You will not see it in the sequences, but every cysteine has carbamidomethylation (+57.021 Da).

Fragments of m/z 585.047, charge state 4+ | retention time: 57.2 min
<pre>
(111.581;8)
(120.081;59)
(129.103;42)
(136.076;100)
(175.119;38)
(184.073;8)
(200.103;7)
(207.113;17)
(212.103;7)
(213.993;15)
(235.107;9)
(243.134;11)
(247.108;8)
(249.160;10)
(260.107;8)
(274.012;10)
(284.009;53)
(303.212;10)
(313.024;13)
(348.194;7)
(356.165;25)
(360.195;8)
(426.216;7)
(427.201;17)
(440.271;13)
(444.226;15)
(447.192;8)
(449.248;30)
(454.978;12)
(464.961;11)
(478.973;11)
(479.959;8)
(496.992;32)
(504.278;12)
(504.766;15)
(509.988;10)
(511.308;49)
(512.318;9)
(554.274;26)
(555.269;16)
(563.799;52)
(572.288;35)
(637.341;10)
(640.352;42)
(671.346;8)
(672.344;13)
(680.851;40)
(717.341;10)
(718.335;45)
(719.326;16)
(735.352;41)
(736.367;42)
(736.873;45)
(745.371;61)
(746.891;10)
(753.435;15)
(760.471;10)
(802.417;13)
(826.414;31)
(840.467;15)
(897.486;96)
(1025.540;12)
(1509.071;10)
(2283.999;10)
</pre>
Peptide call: QMLAQYIESFTQGSIEAHKR
Confidence: confident, 99%
PTMs: none; Chemical formula: C102H161N29O32S; Calculated mass: 2336.1583 Da; Backbone bonds with an ion: 17 of 19; Protein match: Dipeptidyl peptidase 3 (DPP3, Q9NY33); Organism: Homo sapiens; Precursor neutral mass: 2336.159 Da; Residues whose order the peaks leave open: Q1-M2, L3-A4
Assignments:
| m/z | ion |
|---|---|
| 120.081 | F immonium |
| 136.076 | Y immonium |
| 175.119 | y1 |
| 200.103 | internal-AQ |
| 207.113 | internal-SF-CO |
| 235.107 | internal-SF |
| 243.134 | internal-IE |
| 260.107 | b2 |
| 303.212 | y2 |
| 356.165 | b3-NH3 |
| 426.216 | b4-H2O |
| 427.201 | b4-NH3 |
| 440.271 | y3 |
| 444.226 | b4 |
| 449.248 | y8++ |
| 504.278 | y9-H2O++ |
| 504.766 | y9-NH3++ |
| 511.308 | y4 |
| 554.274 | b5-H2O |
| 563.799 | y10++ |
| 572.288 | b5 |
| 637.341 | y11++ |
| 640.352 | y5 |
| 672.344 | y12-NH3++ |
| 680.851 | y12++ |
| 717.341 | b6-H2O |
| 735.352 | b6 |
| 736.367 | y13-H2O++ |
| 736.873 | y13-H2O++ M+1 |
| 745.371 | y13++ |
| 753.435 | y6 |
| 840.467 | y7 |
| 897.486 | y8 |
| 1025.540 | y9 |

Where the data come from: Sample from Homo sapiens. Fragment ions were generated by HCD.